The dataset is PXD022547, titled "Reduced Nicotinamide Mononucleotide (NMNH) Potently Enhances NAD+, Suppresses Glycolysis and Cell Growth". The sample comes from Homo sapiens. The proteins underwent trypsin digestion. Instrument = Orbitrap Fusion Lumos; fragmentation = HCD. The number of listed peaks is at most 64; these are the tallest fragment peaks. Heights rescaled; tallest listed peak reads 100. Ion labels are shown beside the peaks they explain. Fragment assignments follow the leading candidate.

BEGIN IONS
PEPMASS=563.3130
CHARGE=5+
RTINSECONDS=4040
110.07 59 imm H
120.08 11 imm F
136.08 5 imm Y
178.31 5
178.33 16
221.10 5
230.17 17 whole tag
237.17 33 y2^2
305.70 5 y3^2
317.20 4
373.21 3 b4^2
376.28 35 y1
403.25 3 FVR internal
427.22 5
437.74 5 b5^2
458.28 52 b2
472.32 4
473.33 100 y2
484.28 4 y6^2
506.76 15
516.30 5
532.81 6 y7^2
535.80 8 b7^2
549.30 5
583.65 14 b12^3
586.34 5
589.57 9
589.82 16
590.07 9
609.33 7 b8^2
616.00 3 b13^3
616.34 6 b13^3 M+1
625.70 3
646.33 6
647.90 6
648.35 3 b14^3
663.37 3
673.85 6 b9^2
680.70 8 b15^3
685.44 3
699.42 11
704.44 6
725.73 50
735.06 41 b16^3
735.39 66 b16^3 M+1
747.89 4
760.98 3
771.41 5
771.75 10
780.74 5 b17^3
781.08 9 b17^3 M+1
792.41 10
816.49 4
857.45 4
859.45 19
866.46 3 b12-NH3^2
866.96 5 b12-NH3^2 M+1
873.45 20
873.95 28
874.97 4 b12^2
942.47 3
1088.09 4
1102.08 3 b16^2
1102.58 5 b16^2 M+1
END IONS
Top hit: (tmt)-LDMREPVFEFVRPPPYHPK(tmt)
Reliability: 0.99
Modified residues: a TMT 6/10/11-plex tag on the N-terminus and a TMT 6/10/11-plex tag on K19
Intensity explained: 64%
Cleavages seen: 13 of 18
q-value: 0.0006
Protein: Large ribosomal subunit protein mL38 (MRPL38, Q96DV4)
Species: Homo sapiens
Measured neutral mass: 2811.529 Da
Peptide ends: one end was not made by the enzyme
Residues the ladder does not order: L1-D2, M3-R4, P6-V7, F10-R12